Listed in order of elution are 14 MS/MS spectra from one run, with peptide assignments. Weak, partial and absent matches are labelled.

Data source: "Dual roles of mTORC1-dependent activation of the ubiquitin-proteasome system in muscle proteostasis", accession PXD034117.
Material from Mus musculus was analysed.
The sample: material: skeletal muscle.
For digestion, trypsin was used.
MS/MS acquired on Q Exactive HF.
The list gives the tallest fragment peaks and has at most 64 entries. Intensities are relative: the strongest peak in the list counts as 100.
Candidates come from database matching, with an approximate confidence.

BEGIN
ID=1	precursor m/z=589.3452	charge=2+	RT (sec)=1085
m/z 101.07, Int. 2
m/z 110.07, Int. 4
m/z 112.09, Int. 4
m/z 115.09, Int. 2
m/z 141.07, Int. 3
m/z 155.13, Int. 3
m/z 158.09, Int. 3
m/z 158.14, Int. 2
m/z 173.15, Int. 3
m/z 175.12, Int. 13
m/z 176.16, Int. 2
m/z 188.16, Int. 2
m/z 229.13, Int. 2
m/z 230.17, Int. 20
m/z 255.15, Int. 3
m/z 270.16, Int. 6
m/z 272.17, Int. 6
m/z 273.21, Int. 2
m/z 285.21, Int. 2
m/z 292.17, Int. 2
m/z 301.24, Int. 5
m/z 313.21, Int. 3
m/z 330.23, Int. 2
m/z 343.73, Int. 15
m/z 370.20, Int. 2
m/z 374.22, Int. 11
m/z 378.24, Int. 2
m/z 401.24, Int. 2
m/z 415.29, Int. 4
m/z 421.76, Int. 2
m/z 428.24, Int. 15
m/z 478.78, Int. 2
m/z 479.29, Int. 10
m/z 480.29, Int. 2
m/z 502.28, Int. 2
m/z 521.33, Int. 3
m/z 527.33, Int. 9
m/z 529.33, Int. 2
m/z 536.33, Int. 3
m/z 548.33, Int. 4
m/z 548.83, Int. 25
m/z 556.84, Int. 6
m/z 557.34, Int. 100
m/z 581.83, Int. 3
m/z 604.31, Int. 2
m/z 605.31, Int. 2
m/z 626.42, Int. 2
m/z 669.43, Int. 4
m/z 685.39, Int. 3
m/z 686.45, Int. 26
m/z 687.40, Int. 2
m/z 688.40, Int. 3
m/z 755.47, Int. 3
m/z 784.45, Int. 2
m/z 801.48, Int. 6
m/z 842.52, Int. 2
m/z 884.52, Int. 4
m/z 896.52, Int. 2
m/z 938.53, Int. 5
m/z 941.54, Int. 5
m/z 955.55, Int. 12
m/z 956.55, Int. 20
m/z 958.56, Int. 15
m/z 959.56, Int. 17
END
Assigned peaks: nothing assigned
First choice: no reliable match

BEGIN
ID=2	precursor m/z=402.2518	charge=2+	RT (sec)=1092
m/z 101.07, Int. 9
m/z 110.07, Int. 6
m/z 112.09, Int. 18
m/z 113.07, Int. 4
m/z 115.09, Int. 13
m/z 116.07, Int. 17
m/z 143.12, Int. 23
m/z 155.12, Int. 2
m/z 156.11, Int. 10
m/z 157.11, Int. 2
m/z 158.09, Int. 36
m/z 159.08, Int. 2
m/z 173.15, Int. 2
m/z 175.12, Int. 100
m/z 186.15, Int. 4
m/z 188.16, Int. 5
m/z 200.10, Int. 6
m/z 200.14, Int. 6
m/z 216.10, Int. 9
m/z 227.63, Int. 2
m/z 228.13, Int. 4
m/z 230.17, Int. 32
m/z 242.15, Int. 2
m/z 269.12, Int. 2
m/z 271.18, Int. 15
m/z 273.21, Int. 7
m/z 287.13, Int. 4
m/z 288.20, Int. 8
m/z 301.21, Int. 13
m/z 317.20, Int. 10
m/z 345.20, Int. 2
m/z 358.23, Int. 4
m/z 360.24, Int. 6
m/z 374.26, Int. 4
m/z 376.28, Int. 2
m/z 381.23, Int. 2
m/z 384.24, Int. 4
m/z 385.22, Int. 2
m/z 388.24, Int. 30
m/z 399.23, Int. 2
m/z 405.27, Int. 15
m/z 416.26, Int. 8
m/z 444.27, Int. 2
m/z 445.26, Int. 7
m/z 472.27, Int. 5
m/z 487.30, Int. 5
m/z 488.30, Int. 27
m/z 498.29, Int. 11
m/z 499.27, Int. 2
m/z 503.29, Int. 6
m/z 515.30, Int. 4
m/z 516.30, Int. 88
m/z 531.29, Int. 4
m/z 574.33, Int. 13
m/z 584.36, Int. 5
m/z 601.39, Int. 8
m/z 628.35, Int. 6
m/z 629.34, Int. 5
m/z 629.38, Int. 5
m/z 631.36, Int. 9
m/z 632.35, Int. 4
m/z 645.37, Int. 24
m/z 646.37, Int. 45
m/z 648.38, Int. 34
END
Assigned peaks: nothing assigned
First choice: unidentified

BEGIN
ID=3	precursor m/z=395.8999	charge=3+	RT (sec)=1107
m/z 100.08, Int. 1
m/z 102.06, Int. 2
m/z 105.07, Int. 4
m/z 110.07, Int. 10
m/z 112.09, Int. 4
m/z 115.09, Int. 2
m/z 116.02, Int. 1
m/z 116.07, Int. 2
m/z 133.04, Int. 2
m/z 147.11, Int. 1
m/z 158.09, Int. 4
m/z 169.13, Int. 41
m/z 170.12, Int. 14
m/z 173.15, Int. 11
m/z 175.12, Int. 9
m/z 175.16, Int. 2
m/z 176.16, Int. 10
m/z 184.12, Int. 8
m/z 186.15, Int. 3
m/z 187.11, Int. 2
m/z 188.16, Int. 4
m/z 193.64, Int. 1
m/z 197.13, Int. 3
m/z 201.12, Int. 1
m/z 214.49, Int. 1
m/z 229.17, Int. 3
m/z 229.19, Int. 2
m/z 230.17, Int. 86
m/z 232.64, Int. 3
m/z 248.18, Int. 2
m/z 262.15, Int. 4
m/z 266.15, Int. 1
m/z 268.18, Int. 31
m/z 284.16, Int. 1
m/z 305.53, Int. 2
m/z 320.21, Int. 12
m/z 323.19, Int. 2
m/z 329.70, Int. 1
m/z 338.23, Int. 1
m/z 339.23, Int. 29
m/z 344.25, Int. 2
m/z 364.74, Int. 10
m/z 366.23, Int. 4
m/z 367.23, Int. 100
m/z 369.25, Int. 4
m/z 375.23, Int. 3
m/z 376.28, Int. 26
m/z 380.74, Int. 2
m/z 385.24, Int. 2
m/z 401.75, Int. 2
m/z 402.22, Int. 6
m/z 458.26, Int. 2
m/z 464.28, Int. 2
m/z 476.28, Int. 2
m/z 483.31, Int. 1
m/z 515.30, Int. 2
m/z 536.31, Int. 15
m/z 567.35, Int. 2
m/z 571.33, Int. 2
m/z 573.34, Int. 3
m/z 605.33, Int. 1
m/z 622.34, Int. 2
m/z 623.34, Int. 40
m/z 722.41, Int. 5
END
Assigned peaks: nothing assigned
First choice: unknown

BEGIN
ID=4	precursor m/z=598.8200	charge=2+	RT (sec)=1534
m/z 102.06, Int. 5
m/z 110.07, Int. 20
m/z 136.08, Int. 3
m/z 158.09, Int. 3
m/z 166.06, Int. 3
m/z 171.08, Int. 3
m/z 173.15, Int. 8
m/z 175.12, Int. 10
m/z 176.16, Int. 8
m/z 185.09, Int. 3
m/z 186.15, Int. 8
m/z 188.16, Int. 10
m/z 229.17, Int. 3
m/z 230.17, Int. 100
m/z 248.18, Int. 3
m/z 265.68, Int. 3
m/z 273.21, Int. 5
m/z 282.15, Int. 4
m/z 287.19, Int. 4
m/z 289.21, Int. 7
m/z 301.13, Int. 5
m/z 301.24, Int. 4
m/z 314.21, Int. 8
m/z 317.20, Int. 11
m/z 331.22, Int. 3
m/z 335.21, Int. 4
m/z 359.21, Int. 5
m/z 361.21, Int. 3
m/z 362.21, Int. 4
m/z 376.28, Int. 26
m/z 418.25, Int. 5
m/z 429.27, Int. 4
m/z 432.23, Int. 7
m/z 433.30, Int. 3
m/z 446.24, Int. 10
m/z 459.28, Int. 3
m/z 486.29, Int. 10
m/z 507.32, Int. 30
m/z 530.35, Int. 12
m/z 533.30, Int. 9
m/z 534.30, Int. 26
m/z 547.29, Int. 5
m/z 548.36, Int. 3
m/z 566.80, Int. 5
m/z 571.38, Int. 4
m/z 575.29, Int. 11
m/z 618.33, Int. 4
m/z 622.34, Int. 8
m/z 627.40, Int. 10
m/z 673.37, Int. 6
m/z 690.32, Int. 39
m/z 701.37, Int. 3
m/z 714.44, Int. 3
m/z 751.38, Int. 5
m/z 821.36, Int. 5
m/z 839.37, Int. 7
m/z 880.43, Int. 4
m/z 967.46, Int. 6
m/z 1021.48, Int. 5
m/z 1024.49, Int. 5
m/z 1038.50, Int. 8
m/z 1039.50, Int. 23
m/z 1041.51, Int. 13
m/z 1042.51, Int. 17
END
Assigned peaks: nothing assigned
First choice: unassigned

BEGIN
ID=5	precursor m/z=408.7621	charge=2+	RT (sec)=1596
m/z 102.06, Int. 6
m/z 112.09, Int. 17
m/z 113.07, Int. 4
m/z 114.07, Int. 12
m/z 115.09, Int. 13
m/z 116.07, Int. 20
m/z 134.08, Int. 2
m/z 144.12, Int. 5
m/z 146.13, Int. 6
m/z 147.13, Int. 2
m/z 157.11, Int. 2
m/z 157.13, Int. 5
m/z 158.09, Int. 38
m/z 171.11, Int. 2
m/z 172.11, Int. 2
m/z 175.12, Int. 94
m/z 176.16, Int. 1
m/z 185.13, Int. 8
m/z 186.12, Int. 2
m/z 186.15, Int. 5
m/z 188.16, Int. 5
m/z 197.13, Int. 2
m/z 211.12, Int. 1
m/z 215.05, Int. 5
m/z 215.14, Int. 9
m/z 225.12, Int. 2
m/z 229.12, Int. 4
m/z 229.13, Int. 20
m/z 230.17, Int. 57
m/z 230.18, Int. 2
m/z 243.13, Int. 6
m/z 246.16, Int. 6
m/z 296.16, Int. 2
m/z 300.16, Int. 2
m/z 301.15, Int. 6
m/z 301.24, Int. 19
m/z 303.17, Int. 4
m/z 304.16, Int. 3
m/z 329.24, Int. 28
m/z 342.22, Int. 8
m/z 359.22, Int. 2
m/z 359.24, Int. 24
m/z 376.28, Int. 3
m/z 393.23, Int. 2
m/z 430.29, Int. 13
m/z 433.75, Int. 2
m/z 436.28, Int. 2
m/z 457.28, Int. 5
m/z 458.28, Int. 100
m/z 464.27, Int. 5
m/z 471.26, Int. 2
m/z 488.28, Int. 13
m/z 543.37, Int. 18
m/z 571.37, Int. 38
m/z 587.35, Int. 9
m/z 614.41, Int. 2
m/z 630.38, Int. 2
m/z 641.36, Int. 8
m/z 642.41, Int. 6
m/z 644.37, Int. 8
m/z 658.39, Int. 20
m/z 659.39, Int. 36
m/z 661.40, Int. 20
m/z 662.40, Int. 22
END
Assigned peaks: nothing assigned
First choice: none found

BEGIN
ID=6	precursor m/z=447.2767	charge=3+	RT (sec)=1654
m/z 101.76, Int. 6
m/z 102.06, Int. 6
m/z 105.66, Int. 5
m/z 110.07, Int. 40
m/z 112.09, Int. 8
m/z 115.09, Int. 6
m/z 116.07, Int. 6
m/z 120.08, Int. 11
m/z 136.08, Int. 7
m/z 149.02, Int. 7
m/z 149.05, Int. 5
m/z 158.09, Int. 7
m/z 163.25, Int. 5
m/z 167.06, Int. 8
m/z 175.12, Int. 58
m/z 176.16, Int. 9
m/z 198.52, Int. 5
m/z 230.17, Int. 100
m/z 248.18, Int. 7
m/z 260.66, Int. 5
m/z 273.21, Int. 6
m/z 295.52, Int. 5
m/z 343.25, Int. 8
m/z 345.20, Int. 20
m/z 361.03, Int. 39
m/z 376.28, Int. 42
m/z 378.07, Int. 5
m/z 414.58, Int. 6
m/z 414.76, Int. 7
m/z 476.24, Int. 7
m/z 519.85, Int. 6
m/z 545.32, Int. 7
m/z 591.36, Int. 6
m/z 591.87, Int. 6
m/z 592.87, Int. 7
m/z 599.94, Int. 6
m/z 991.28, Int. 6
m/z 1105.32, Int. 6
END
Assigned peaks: nothing assigned
First choice: none found

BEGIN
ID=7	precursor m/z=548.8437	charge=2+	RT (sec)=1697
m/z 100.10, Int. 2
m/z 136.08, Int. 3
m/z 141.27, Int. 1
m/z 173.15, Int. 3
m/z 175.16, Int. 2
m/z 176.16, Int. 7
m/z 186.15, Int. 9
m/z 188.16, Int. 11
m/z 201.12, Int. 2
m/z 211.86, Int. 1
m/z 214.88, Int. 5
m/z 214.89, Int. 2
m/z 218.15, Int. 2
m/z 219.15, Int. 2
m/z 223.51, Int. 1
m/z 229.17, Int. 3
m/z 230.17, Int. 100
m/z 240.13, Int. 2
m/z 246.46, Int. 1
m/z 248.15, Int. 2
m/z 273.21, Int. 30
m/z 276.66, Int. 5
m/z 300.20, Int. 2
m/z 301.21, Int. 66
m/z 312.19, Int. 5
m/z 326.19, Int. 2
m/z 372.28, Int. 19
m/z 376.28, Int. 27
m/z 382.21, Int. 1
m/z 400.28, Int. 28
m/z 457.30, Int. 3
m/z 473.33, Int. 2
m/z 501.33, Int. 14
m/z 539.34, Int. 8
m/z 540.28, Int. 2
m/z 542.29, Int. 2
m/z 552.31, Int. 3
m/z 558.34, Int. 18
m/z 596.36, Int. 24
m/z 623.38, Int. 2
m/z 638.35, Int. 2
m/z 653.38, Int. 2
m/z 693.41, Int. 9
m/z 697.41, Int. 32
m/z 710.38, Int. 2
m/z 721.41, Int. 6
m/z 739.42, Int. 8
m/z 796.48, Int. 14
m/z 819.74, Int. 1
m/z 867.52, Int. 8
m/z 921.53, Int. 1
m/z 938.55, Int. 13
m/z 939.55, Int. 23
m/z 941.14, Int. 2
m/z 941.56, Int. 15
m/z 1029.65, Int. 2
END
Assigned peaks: nothing assigned
First choice: none found

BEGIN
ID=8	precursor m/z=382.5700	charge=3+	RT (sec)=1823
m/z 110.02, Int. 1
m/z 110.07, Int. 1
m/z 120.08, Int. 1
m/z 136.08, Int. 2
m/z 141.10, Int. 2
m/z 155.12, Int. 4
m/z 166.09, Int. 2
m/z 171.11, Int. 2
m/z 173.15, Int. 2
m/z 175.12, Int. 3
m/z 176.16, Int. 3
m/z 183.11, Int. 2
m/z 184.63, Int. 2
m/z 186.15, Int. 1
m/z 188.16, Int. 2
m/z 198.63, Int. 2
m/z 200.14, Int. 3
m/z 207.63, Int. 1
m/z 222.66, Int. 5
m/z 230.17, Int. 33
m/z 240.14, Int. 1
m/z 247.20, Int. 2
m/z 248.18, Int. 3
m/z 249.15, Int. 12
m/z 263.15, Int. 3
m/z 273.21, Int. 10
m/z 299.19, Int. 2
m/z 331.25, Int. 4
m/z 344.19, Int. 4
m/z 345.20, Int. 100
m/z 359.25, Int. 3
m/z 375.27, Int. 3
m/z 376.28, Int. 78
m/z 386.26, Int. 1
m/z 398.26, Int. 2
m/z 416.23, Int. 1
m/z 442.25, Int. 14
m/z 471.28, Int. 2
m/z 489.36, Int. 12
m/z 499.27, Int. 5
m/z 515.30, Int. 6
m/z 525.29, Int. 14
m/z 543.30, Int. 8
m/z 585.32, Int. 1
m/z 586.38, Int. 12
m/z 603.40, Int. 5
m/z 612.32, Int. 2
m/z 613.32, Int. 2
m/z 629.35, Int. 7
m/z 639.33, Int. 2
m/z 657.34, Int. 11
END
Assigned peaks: nothing assigned
First choice: no reliable match

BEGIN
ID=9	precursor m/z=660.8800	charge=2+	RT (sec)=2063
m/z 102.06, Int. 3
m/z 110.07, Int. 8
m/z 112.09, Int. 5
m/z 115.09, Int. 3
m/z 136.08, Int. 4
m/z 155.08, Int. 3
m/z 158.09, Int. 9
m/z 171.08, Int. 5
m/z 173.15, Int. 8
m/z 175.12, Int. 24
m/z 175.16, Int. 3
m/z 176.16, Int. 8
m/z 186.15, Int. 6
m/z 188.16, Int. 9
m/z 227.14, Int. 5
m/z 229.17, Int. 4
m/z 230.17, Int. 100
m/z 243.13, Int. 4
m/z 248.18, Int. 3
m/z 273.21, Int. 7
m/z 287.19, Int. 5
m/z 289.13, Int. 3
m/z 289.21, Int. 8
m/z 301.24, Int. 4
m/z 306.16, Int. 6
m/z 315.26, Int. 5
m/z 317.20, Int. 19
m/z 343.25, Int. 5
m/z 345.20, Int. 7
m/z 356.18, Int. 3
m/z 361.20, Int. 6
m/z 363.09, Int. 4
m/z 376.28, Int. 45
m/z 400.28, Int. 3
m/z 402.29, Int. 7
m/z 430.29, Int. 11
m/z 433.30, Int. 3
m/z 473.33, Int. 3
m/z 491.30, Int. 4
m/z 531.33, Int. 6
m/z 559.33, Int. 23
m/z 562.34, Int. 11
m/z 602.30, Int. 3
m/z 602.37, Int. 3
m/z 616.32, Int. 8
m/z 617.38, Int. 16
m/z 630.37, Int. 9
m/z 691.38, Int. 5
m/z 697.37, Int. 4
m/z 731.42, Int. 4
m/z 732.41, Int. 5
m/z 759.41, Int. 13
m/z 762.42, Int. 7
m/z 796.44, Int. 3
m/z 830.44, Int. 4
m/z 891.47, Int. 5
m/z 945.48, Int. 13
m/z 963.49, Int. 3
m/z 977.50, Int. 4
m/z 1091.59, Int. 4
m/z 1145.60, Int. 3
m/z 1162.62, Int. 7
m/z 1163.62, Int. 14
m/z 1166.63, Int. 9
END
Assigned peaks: nothing assigned
First choice: no confident match

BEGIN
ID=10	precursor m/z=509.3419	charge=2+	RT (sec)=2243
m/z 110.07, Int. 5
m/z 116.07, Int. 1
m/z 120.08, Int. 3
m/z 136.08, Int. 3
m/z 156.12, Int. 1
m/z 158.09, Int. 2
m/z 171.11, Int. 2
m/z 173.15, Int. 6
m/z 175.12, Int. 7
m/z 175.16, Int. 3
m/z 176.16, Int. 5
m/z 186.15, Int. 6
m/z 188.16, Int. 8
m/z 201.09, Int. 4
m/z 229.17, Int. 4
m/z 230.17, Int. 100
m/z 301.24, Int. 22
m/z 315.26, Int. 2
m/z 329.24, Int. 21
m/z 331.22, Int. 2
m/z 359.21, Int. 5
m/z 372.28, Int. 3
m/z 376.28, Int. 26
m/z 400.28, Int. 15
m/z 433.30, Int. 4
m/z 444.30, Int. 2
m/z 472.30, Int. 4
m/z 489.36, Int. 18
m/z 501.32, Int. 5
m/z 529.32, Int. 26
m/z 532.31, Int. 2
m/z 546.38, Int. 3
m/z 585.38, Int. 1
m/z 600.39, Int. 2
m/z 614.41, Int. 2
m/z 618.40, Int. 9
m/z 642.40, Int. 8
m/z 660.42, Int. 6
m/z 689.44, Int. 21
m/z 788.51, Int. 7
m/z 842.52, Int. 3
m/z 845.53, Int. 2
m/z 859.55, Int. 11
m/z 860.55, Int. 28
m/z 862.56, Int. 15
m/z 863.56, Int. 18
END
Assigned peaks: nothing assigned
First choice: no peptide assigned

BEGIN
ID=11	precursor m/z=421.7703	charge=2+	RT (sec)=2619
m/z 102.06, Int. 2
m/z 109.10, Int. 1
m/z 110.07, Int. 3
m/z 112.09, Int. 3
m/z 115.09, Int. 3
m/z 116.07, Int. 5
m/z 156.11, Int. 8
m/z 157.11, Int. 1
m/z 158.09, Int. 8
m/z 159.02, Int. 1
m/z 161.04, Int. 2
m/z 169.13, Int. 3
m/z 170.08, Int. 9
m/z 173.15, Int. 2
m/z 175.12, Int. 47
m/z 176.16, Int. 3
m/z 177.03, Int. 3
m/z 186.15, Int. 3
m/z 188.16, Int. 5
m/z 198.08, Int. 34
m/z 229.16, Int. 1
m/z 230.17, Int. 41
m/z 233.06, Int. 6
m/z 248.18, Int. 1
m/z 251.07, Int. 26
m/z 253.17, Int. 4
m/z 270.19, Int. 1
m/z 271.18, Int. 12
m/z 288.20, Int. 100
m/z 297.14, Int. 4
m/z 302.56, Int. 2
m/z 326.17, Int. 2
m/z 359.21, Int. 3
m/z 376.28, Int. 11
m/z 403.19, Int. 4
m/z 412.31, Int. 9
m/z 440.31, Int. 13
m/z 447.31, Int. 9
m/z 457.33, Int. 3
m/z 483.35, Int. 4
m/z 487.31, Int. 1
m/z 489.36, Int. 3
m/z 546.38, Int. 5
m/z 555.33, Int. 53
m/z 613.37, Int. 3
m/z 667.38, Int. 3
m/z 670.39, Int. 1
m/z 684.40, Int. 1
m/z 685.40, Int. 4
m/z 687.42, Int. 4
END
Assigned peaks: nothing assigned
First choice: no peptide assigned

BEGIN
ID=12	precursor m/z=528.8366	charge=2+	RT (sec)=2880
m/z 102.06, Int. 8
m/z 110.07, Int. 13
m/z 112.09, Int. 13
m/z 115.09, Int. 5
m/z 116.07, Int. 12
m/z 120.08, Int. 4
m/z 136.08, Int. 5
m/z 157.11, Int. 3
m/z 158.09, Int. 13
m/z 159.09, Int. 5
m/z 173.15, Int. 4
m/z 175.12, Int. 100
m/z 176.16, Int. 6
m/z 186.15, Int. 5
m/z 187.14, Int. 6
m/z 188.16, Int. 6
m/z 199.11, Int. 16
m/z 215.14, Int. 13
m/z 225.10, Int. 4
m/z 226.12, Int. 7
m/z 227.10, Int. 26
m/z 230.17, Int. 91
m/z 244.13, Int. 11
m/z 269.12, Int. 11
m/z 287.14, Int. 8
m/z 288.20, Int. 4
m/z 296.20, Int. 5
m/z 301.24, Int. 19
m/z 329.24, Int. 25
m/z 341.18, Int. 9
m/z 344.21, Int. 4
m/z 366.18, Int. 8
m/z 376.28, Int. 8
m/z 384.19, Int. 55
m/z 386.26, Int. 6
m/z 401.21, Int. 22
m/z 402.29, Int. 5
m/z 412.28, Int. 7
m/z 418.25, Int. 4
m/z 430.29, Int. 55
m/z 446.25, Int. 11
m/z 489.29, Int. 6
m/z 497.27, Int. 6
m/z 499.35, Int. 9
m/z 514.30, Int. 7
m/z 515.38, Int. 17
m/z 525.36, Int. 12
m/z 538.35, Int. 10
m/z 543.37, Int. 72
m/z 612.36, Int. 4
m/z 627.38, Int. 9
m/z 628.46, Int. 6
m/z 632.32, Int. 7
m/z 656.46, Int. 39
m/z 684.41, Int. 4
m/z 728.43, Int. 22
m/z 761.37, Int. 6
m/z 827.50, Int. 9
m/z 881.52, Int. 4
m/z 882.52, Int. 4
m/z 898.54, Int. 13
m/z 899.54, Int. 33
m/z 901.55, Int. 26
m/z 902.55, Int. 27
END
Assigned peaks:
175.12: y1 +R
401.21: y3 +PE
514.30: y4 +L
627.38: y5 +L
728.43: y6 +T
329.24: b1 +(+229.16)-V
430.29: b2 +T
543.37: b3 +L
656.46: b4 +L
157.11: y1-H2O
158.09: y1-NH3
287.14: y2-NH3
384.19: y3-NH3
497.27: y4-NH3
412.28: b2-H2O
525.36: b3-H2O
301.24: a1
402.29: a2
515.38: a3
628.46: a4
187.14: int. TL-CO
199.11: int. PE-CO
215.14: int. TL
227.10: int. PE
102.06: E immonium
112.09: R-NH3 immonium
230.17: intact tag
First choice: (+229.16)-VTLLPER
Certainty: leaning, 65%
Runners-up: other, doubtful, 35%

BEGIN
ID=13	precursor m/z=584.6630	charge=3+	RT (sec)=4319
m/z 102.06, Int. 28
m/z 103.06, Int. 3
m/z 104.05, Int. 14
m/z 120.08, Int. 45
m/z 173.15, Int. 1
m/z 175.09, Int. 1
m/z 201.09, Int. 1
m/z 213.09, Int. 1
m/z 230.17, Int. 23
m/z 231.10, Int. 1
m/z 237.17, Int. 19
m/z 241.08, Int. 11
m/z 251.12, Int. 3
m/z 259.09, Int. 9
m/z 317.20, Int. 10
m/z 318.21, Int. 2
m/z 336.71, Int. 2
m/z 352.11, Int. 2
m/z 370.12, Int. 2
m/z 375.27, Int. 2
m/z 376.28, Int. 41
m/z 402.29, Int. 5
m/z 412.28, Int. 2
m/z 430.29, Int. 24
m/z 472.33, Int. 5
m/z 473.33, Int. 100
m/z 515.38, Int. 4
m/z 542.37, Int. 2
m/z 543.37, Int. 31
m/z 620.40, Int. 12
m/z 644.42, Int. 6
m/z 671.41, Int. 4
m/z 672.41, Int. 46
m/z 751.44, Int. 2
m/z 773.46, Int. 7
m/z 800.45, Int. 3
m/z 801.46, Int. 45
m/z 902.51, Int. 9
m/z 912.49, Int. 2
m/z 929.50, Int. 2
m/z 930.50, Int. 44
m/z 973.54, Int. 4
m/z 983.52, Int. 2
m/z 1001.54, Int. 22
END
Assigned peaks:
376.28: y1 +K(+229.16)
473.33: y2 +P
237.17: y2++
620.40: y3 +F
751.44: y4 +M
1001.54: b8
983.52: b8-H2O
973.54: a8
102.06: E immonium
104.05: M immonium
120.08: F immonium
230.17: intact tag
First choice: (+229.16)-GELMGRAGMFPK(+229.16)
Certainty: tentative, 40%
Runners-up: (+229.16)-VTLETNTDC(+57.02)LK(+229.16), doubtful, 25%; other, doubtful, 35%

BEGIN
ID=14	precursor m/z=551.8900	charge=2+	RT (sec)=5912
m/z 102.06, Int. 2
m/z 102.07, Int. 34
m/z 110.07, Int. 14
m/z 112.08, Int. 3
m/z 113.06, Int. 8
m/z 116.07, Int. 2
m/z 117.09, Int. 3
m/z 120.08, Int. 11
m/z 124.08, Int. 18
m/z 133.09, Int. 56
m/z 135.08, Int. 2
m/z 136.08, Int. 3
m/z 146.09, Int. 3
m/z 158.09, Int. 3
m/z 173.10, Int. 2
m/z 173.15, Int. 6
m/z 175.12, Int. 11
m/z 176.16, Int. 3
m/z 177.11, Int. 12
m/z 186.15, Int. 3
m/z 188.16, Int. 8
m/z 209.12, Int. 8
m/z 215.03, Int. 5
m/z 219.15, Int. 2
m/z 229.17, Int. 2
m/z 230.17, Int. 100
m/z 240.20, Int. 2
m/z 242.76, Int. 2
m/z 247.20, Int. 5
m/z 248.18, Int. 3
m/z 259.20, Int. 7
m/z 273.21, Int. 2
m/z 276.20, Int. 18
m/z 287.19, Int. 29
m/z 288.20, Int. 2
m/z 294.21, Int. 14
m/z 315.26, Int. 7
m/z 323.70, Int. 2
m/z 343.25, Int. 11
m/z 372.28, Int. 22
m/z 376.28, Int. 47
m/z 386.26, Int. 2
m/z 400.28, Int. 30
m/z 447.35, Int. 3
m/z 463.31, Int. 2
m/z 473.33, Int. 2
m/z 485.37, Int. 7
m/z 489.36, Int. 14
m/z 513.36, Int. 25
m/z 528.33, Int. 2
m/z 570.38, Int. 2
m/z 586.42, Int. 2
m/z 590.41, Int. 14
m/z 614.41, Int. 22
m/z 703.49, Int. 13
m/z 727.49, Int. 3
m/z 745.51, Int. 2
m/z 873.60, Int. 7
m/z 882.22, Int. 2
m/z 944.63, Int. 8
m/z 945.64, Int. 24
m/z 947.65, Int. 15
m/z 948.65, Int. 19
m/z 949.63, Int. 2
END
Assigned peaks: nothing assigned
First choice: no confident match